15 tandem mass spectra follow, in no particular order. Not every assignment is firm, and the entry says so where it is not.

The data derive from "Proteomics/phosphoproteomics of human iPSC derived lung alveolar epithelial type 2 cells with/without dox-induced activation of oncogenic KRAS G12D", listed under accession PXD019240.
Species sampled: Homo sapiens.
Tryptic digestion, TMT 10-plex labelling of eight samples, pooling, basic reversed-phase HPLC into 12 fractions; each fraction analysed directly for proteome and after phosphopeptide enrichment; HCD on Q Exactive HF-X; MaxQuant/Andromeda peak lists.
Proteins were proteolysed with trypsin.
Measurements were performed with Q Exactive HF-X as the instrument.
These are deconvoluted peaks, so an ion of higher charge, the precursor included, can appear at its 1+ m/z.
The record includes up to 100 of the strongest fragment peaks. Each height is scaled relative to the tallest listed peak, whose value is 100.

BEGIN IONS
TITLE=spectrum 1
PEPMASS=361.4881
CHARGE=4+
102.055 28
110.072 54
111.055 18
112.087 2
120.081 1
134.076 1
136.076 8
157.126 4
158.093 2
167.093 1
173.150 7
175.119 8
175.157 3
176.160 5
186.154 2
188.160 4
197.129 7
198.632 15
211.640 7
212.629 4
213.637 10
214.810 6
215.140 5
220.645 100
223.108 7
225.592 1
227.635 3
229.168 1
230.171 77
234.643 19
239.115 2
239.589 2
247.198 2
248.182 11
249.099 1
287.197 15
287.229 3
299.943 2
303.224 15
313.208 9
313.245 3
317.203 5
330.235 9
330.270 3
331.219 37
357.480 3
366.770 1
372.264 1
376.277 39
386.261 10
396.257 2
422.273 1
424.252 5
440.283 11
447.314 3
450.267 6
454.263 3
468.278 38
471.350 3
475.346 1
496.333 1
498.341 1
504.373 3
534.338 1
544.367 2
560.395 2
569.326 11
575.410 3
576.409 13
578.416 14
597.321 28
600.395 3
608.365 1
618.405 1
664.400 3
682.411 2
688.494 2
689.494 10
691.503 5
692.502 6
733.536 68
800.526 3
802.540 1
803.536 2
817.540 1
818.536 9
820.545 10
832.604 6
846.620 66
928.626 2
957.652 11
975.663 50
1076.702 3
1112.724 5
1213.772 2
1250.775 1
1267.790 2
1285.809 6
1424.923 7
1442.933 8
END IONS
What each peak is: 230.171 -> intact tag, 733.536 -> y2, 376.277 -> y1, 331.219 -> b1, 303.224 -> a1, 1442.933 -> parent, 1112.724 -> y6, 534.338 -> b6++
First choice: (tmt)-TANPPK(tmt)K(tmt)
Certainty: fair, 80%
Also possible: none of these (speculative, 20%)

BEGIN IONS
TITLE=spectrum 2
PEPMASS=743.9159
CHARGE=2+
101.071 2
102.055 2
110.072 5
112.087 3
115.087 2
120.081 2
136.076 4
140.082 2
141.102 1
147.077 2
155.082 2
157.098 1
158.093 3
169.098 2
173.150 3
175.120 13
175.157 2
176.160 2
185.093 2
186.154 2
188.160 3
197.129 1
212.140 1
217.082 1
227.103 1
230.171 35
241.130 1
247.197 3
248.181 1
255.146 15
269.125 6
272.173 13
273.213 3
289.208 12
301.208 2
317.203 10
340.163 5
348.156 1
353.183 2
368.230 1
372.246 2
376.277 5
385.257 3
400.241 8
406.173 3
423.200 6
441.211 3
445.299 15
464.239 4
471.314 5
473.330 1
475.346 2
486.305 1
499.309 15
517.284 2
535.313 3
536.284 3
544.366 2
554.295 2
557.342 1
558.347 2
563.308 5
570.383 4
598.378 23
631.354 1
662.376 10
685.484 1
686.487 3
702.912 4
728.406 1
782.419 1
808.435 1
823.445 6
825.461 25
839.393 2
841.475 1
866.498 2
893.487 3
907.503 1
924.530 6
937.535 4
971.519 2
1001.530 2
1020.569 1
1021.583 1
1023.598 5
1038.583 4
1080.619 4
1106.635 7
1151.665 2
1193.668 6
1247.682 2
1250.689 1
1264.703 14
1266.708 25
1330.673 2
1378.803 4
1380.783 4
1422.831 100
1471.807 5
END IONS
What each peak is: 230.171 -> intact tag, 825.461 -> y8, 598.378 -> b4-CH4SO, 499.309 -> b3-CH4SO, 255.146 -> y2-NH3, 272.173 -> y2, 175.120 -> y1, 289.208 -> a1, 662.376 -> b4, 317.203 -> b1, 400.241 -> b2-CH4SO, 1106.635 -> y11-CH4SO, 269.125 -> int. PGN, 924.530 -> y9, 563.308 -> b3, 340.163 -> int. PGNA, 1023.598 -> y10, 464.239 -> b2, 937.535 -> b8-CH4SO, 1038.583 -> b9-CH4SO, 385.257 -> y3, 158.093 -> y1-NH3, 112.087 -> R-NH3 immonium, 441.211 -> int. PGNAT, 535.313 -> a3, 554.295 -> int. PGNATI, 1151.665 -> b10-CH4SO, 866.498 -> b7-CH4SO, 1001.530 -> b8, 486.305 -> y4, 808.435 -> y8-NH3, 557.342 -> y5, 728.406 -> y7, 368.230 -> y3-NH3, 907.503 -> y9-NH3
First choice: (tmt)-SM(ox)VVPGNATIPR
Certainty: firm, 99%
Also possible: none close
Calculated mass: 1485.8176 Da | Protein match: Sickle tail protein homolog (KIAA1217, Q5T5P2) | Taxon: Homo sapiens

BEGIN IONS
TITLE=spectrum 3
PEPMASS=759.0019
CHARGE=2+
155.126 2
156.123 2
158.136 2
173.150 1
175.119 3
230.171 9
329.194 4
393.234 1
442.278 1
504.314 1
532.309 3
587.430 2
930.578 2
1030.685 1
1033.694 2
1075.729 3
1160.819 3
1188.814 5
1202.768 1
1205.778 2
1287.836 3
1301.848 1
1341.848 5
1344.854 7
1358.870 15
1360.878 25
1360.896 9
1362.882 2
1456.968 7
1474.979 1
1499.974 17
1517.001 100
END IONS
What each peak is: 1517.001 -> parent, 230.171 -> intact tag, 1188.814 -> b4, 329.194 -> y3, 1075.729 -> b3, 175.119 -> y1, 1160.819 -> a4, 587.430 -> b1, 930.578 -> y6, 442.278 -> y4
First choice: (tmt)-K(tmt)MK(tmt)LPGR
Certainty: good, 90%
Also possible: none close
Calculated mass: 1515.9892 Da | Protein match: Large ribosomal subunit protein eL18 (RPL18, Q07020) | Taxon: Homo sapiens

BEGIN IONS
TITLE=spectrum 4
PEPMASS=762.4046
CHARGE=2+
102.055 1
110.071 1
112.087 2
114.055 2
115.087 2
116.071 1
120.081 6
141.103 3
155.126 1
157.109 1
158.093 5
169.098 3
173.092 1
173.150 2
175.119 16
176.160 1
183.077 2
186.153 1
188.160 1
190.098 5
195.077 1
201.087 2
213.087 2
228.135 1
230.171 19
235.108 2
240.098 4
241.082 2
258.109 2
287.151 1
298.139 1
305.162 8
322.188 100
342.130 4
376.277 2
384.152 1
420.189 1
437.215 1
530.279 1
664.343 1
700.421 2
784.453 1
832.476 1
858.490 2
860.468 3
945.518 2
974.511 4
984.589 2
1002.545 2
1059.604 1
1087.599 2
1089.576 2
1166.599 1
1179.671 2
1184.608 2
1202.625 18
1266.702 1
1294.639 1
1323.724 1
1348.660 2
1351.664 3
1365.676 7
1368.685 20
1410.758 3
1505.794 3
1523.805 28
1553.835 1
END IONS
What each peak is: 322.188 -> y2, 1523.805 -> parent, 230.171 -> intact tag, 1202.625 -> b10, 175.119 -> y1, 305.162 -> y2-NH3, 120.081 -> F immonium, 158.093 -> y1-NH3, 974.511 -> b8, 240.098 -> b3-H2O, 860.468 -> b7, 1410.758 -> y11, 183.077 -> b2-H2O, 258.109 -> b3, 112.087 -> R-NH3 immonium, 1087.599 -> b9, 1184.608 -> b10-H2O, 201.087 -> b2, 700.421 -> int. K(tmt)NLD, 1179.671 -> y8, 114.055 -> b1, 1323.724 -> y10, 420.189 -> y3-NH3, 1266.702 -> y9, 832.476 -> a7, 437.215 -> y3, 157.109 -> y1-H2O, 173.092 -> a2, 1059.604 -> a9, 664.343 -> y5, 384.152 -> b5-H2O, 228.135 -> int. NL
First choice: (ac)-ASGSGTK(tmt)NLDFR
Certainty: firm, 99%
Also possible: none close
Calculated mass: 1522.7943 Da | Protein match: Zinc finger matrin-type protein 2 (ZMAT2, Q96NC0) | Taxon: Homo sapiens

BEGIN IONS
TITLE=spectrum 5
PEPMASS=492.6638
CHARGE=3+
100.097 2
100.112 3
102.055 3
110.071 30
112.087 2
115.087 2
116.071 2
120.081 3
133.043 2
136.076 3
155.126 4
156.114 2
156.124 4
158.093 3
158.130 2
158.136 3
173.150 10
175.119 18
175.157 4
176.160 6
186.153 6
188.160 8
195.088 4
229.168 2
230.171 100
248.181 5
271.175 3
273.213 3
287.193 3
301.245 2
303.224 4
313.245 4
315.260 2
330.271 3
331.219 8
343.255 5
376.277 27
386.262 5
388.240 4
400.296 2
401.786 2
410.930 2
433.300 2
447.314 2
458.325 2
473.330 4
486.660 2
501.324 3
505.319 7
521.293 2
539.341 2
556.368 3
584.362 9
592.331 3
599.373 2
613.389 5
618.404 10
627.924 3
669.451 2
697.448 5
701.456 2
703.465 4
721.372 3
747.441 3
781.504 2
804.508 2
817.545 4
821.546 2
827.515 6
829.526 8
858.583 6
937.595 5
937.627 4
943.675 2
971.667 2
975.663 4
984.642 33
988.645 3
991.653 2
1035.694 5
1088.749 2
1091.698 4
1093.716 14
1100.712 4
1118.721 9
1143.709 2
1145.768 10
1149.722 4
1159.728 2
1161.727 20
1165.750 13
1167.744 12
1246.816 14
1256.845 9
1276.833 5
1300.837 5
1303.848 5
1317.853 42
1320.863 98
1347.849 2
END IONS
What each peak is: 230.171 -> intact tag, 376.277 -> y1, 618.404 -> y3, 1145.768 -> y6, 331.219 -> b1, 505.319 -> y2, 858.583 -> b4, 1100.712 -> b6, 388.240 -> b2, 303.224 -> a1, 473.330 -> a3, 975.663 -> y4, 501.324 -> b3, 102.055 -> E immonium, 971.667 -> b5, 1088.749 -> y5, 943.675 -> a5, 486.660 -> parent-H2O+++
First choice: (tmt)-TGLK(tmt)LEK(tmt)
Certainty: fair, 80%
Also possible: (tmt)-TVAK(tmt)LEK(tmt) (speculative, 5%)

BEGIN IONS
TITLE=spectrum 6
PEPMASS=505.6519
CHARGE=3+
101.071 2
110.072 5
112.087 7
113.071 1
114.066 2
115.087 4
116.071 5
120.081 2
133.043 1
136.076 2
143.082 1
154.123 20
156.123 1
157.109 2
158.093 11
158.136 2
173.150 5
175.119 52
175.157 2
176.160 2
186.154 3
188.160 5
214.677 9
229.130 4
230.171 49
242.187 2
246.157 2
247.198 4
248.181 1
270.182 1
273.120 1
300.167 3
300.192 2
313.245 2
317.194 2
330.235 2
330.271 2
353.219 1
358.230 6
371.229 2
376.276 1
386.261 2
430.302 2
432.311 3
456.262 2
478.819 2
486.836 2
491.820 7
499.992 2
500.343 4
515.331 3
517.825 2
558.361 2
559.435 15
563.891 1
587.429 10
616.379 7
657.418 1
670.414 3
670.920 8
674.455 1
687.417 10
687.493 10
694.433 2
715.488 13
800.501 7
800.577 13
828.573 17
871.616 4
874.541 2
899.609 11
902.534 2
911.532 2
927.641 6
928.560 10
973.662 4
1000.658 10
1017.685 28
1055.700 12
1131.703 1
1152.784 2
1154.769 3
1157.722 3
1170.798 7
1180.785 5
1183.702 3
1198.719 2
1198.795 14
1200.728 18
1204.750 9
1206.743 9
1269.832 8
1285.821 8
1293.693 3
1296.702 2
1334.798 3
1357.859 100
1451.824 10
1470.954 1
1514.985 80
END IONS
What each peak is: 175.119 -> y1, 230.171 -> intact tag, 828.573 -> b3, 800.577 -> a3, 1055.700 -> b5, 158.093 -> y1-NH3, 670.920 -> b8++, 112.087 -> R-NH3 immonium, 358.230 -> b1, 927.641 -> b4, 1154.769 -> b6, 1157.722 -> y8, 101.071 -> Q immonium, 157.109 -> y1-H2O, 330.235 -> a1, 273.120 -> y2-NH3
First choice: (tmt)-QLK(tmt)VQVADR
Certainty: firm, 99%
Also possible: none close
Calculated mass: 1513.9346 Da | Protein match: Phosphoacetylglucosamine mutase (PGM3, O95394) | Taxon: Homo sapiens

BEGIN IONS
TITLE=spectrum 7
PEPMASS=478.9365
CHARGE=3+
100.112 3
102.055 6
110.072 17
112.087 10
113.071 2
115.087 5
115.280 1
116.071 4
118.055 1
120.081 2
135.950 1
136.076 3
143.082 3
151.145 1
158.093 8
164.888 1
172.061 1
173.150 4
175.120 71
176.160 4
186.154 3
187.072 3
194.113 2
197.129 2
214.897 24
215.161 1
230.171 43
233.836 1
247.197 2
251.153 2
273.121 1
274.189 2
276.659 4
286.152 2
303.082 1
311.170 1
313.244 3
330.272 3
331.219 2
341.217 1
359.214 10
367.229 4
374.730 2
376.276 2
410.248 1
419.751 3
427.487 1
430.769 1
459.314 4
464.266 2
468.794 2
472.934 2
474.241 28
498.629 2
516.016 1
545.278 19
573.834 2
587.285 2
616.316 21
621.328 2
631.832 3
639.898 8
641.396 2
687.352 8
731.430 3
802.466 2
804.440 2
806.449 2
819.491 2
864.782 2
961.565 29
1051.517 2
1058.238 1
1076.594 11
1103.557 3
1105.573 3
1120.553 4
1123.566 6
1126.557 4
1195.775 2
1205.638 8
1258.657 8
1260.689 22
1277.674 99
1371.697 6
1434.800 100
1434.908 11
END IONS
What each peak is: 1434.800 -> parent, 175.120 -> y1, 230.171 -> intact tag, 961.565 -> y7, 474.241 -> b2, 1260.689 -> b8, 616.316 -> b4, 545.278 -> b3, 1076.594 -> y8, 112.087 -> R-NH3 immonium, 359.214 -> b1, 687.352 -> b5, 158.093 -> y1-NH3, 102.055 -> E immonium, 731.430 -> y4-NH3, 819.491 -> y5, 472.934 -> parent-H2O+++, 802.466 -> y5-NH3, 331.219 -> a1, 374.730 -> y4++, 410.248 -> y5++, 273.121 -> y2-NH3
First choice: (tmt)-EDAAATK(tmt)DR
Certainty: firm, 98%
Also possible: none close
Calculated mass: 1433.7880 Da | Protein match: Kinectin (KTN1, Q86UP2) | Taxon: Homo sapiens

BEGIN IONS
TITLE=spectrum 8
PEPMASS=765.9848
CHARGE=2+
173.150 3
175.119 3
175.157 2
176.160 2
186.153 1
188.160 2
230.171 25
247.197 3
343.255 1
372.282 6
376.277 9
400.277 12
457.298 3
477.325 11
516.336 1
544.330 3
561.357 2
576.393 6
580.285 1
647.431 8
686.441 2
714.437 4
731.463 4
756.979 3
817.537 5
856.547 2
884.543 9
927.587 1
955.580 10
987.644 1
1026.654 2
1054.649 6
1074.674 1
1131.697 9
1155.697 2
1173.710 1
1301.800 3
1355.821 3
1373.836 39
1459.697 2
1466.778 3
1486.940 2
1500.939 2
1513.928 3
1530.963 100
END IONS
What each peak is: 1530.963 -> parent, 230.171 -> intact tag, 477.325 -> y2, 955.580 -> b6, 376.277 -> y1, 1054.649 -> b7, 576.393 -> y3, 756.979 -> parent-H2O++, 1155.697 -> b8, 1026.654 -> a7, 927.587 -> a6, 343.255 -> b1
First choice: (tmt)-IRDLLDVTK(tmt)
Certainty: good, 90%
Also possible: none close
Calculated mass: 1529.9547 Da | Protein match: Kinesin heavy chain isoform 5A (KIF5A, Q12840) | Taxon: Homo sapiens

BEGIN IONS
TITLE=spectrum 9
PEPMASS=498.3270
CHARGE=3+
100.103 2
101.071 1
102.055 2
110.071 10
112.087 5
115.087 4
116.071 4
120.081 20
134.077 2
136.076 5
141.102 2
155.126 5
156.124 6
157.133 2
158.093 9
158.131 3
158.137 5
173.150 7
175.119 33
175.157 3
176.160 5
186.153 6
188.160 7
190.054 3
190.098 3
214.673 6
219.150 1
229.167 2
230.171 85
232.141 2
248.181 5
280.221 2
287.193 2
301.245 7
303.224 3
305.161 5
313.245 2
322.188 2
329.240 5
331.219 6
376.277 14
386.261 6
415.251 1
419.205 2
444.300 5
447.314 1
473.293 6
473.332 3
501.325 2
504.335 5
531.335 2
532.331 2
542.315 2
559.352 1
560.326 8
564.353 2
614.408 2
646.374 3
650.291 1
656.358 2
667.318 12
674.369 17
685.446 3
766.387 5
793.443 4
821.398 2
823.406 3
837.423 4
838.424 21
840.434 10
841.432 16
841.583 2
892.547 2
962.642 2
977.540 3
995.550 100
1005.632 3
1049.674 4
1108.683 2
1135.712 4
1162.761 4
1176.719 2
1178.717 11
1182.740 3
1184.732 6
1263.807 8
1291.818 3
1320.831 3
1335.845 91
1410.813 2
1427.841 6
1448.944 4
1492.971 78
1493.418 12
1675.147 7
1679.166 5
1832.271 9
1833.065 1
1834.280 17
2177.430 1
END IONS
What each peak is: 230.171 -> intact tag, 1492.971 -> parent, 376.277 -> y1, 331.219 -> b1, 444.300 -> b2, 1049.674 -> y5, 1162.761 -> y6, 303.224 -> a1, 531.335 -> b3, 962.642 -> y4, 101.071 -> Q immonium, 559.352 -> b6++
First choice: (tmt)-TLSQTK(tmt)K(tmt)
Certainty: good, 90%
Also possible: none close
Calculated mass: 1491.9593 Da | Protein match: Serum response factor-binding protein 1 (SRFBP1, Q8NEF9) | Taxon: Homo sapiens

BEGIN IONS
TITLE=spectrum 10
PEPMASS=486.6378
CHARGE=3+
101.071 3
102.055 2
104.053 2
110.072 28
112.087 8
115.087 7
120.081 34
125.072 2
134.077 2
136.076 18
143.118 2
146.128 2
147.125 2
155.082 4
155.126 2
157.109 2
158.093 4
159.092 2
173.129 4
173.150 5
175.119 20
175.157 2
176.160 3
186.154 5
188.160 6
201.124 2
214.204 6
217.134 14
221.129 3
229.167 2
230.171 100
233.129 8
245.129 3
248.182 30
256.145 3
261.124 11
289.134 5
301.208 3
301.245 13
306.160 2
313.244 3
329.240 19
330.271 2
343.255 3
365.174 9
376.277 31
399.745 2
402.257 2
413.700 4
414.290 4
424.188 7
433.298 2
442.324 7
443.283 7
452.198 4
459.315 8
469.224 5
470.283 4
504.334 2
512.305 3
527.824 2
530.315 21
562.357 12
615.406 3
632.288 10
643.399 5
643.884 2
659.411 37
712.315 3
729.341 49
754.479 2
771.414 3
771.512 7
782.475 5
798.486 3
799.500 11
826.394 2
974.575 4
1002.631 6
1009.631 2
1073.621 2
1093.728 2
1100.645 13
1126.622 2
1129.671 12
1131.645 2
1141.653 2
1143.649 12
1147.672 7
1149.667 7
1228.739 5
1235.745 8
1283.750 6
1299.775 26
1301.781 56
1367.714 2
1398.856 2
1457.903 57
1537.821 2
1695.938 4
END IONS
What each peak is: 230.171 -> intact tag, 1457.903 -> parent, 659.411 -> y3, 376.277 -> y1, 530.315 -> b4, 329.240 -> b1, 301.245 -> a1, 1129.671 -> y8, 562.357 -> y2, 799.500 -> b6, 112.087 -> R-NH3 immonium, 443.283 -> b3, 643.399 -> b5, 782.475 -> b6-NH3, 615.406 -> a5, 512.305 -> b4-H2O, 798.486 -> y4-NH3, 399.745 -> y4-NH3++, 527.824 -> y7-H2O++, 159.092 -> W immonium
First choice: (tmt)-VGGSIRPWK(tmt)
Certainty: firm, 99%
Also possible: none close
Calculated mass: 1456.8920 Da | Protein match: Rho GTPase-activating protein 21 (ARHGAP21, Q5T5U3) | Taxon: Homo sapiens

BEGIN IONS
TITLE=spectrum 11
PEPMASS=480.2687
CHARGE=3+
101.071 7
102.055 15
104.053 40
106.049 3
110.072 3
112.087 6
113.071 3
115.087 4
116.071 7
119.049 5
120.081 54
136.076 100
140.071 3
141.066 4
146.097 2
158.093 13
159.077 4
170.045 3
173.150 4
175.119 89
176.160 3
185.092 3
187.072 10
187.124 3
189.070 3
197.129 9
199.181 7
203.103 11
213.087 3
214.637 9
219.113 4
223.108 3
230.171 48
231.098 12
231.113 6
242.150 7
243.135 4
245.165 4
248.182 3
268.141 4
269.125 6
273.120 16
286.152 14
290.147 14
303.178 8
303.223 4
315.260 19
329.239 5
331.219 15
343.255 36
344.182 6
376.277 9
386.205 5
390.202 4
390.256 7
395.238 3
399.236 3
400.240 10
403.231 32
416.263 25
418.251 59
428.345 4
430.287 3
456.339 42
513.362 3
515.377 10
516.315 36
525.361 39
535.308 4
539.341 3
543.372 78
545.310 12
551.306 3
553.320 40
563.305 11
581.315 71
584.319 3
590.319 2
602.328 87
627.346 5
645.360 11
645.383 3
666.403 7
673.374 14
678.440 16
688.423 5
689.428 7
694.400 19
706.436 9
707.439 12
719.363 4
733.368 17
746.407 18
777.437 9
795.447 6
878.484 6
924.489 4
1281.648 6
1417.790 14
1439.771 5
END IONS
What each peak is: 136.076 -> Y immonium, 175.119 -> y1, 602.328 -> y5, 543.372 -> b3, 230.171 -> intact tag, 456.339 -> b2, 104.053 -> M immonium, 525.361 -> b3-H2O, 343.255 -> b1, 416.263 -> y3, 315.260 -> a1, 733.368 -> y6, 678.440 -> a4, 102.055 -> E immonium, 286.152 -> y2-NH3, 158.093 -> y1-NH3, 545.310 -> y4, 187.072 -> int. GE, 515.377 -> a3, 706.436 -> b4, 303.178 -> y2, 101.071 -> Q immonium, 242.150 -> int. LQ, 112.087 -> R-NH3 immonium, 688.423 -> b4-H2O, 243.135 -> int. EL, 159.077 -> int. GE-CO, 428.345 -> a2, 399.236 -> y3-NH3, 189.070 -> int. MG, 584.319 -> y5-H2O
First choice: (tmt)-ILSYMGELQR
Certainty: firm, 99%
Also possible: none close
Calculated mass: 1437.7853 Da | Protein match: Rhotekin (RTKN, Q9BST9) | Taxon: Homo sapiens

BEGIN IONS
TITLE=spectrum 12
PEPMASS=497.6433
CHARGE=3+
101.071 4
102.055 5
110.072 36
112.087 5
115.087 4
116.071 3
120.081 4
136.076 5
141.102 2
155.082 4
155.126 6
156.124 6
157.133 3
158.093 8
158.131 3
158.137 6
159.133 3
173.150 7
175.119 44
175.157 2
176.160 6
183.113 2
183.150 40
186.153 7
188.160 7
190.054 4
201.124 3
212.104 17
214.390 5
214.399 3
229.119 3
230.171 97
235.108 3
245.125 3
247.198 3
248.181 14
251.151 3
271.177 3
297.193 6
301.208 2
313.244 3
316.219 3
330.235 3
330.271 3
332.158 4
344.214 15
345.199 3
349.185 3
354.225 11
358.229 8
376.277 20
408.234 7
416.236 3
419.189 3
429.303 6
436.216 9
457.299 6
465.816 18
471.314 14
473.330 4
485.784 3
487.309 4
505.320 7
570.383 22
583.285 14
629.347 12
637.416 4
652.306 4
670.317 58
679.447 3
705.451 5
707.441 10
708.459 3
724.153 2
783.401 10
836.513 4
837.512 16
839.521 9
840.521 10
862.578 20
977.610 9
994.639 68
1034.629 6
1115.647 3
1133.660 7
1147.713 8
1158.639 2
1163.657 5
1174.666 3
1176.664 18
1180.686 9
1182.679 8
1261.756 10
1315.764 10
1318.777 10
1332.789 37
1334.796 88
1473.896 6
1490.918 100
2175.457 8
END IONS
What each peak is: 1490.918 -> parent, 230.171 -> intact tag, 376.277 -> y1, 862.578 -> y3, 344.214 -> b1, 629.347 -> b4, 977.610 -> y4, 1147.713 -> y6, 505.320 -> y2, 1034.629 -> y5, 457.299 -> b2, 429.303 -> a2, 102.055 -> E immonium, 487.309 -> y2-H2O, 1115.647 -> b6, 316.219 -> a1
First choice: (tmt)-NLGDK(tmt)EK(tmt)
Certainty: good, 90%
Also possible: none close
Calculated mass: 1489.9073 Da | Protein match: Zinc finger protein 608 (ZNF608, Q9ULD9) | Taxon: Homo sapiens

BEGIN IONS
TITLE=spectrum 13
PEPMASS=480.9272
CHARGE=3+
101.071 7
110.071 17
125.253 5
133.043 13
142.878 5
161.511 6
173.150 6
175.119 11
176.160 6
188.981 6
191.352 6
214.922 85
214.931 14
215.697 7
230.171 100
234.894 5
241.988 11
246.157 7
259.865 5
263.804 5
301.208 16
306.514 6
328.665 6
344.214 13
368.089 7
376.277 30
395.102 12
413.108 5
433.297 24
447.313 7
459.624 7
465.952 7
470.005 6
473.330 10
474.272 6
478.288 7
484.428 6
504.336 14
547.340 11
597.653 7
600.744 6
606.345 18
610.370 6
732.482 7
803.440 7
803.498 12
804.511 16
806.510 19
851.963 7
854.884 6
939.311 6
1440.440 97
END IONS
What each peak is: 230.171 -> intact tag, 376.277 -> y1, 433.297 -> y2, 606.345 -> b3, 133.043 -> C(cam) immonium, 547.340 -> y3, 478.288 -> b2, 101.071 -> Q immonium
First choice: (tmt)-FTQC(cam)QNGK(tmt)
Certainty: good, 90%
Also possible: none close
Calculated mass: 1439.7597 Da | Protein match: Structural maintenance of chromosomes protein 2 (SMC2, O95347) | Taxon: Homo sapiens

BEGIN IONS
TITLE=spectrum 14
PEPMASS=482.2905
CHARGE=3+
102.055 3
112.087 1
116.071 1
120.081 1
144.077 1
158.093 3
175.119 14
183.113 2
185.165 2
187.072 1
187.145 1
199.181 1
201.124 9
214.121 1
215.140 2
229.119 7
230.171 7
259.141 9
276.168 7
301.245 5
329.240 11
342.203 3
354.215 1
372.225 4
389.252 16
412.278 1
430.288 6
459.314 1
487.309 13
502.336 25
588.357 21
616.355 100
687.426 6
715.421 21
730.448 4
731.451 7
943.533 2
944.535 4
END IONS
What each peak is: 616.355 -> b4, 502.336 -> y4, 588.357 -> a4, 715.421 -> b5, 389.252 -> y3, 175.119 -> y1, 487.309 -> b3, 329.240 -> b1, 259.141 -> y2-NH3, 201.124 -> int. EV-CO, 229.119 -> int. EV, 230.171 -> intact tag, 276.168 -> y2, 687.426 -> a5, 430.288 -> b2, 301.245 -> a1, 730.448 -> y6, 372.225 -> y3-NH3, 158.093 -> y1-NH3, 342.203 -> int. EVL, 102.055 -> E immonium, 943.533 -> b7, 215.140 -> int. LT, 187.072 -> int. GE, 187.145 -> int. LT-CO, 112.087 -> R-NH3 immonium, 459.314 -> a3, 412.278 -> b2-H2O
First choice: (tmt)-VTGEVLDILTR
Certainty: firm, 99%
Also possible: none close
Calculated mass: 1443.8500 Da | Protein match: Flotillin-1 (FLOT1, O75955) | Taxon: Homo sapiens

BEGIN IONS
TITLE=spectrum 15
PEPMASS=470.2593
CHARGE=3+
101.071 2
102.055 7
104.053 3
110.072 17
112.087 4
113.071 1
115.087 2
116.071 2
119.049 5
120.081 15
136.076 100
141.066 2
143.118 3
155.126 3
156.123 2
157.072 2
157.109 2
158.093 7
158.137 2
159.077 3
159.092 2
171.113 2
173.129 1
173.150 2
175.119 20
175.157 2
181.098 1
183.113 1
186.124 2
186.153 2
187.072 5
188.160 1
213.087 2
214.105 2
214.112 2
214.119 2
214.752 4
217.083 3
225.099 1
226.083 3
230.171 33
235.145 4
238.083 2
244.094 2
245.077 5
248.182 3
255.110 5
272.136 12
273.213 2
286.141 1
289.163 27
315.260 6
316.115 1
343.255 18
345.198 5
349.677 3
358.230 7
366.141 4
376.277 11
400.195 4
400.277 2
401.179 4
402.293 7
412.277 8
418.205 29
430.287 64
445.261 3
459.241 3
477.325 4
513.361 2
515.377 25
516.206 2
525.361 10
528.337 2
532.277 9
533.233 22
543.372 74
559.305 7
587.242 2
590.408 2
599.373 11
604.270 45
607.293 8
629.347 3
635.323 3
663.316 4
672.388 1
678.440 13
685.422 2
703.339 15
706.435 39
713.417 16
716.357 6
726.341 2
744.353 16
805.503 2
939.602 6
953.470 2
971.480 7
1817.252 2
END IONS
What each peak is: 136.076 -> Y immonium, 543.372 -> b3, 430.287 -> b2, 604.270 -> y5, 706.435 -> b4, 230.171 -> intact tag, 418.205 -> y3, 289.163 -> y2, 515.377 -> a3, 533.233 -> y4, 175.119 -> y1, 343.255 -> b1, 703.339 -> y6, 678.440 -> a4, 272.136 -> y2-NH3, 525.361 -> b3-H2O, 412.277 -> b2-H2O, 102.055 -> E immonium, 158.093 -> y1-NH3, 402.293 -> a2, 315.260 -> a1, 187.072 -> int. AD, 245.077 -> int. DE, 112.087 -> R-NH3 immonium, 401.179 -> y3-NH3, 400.195 -> y3-H2O, 143.118 -> int. VA-CO, 217.083 -> int. DE-CO, 159.077 -> int. AD-CO, 226.083 -> int. EN-H2O, 516.206 -> y4-NH3, 587.242 -> y5-NH3, 171.113 -> int. VA, 805.503 -> b5, 157.109 -> y1-H2O, 244.094 -> int. EN, 286.141 -> int. VAD, 316.115 -> int. ADE
First choice: (tmt)-LSLYVADENR
Certainty: firm, 99%
Also possible: none close
Calculated mass: 1407.7561 Da | Protein match: E3 ubiquitin-protein ligase NEDD4-like (NEDD4L, Q96PU5) | Taxon: Homo sapiens